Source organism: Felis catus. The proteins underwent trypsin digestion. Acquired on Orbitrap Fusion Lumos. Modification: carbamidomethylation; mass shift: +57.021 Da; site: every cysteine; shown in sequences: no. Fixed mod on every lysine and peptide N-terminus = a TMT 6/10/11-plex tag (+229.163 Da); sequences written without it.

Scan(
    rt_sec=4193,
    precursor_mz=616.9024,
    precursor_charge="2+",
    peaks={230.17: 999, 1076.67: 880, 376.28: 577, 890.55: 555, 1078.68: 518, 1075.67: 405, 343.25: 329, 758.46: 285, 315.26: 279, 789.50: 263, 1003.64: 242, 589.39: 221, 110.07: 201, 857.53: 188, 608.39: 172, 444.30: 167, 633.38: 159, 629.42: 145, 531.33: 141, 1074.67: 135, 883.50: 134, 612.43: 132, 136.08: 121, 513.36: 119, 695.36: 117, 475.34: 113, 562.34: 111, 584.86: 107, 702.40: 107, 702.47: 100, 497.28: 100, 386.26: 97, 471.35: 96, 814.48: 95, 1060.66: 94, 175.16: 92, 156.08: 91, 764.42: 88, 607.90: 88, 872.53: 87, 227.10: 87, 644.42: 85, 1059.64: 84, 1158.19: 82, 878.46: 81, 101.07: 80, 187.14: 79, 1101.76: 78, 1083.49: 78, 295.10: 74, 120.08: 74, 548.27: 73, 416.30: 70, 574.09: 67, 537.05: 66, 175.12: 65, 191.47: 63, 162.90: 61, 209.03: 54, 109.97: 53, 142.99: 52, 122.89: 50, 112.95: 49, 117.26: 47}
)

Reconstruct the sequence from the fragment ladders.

The 2+ precursor at m/z 616.9024 corresponds to a neutral mass of 1231.790 Da.

y series, C-terminal residue first, counted from water plus a proton (19.018):
y1 376.28: +357.26 = K(+229.16)
y2 475.34: +99.06 = V
y3 589.39: +114.05 = N
y4 702.47: +113.08 = L/I
y5 789.50: +87.03 = S
y6 890.55: +101.05 = T
MH+ - last y ion: 342.25 = L/I with the terminal +229.16

We read the b series from the N-terminus, starting from a proton (1.007):
b1 343.25: +342.24 = L/I with the terminal +229.16
b2 444.30: +101.05 = T
b3 531.33: +87.03 = S
b4 644.42: +113.09 = L/I
b5 758.46: +114.04 = N
b6 857.53: +99.07 = V
Mass difference, last b ion to MH+ minus H2O: 357.26 = K(+229.16)

Matched to LTSLNVK, 1231.791 Da calc. Caveat: nothing in these steps tells L from I.

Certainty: very high, 99%
Ions assigned: cleaved tag = 230.17; a1 = 315.26; b1 = 343.25; y1 = 376.28; a2 = 416.30; b2 = 444.30; y2 = 475.34; b3 = 531.33; y3 = 589.39; p-H2O(2+) = 607.90; p-NH3(2+) = 608.39; b4 = 644.42; y4 = 702.47; b5 = 758.46; y5 = 789.50; b6 = 857.53; y6-H2O = 872.53; y6 = 890.55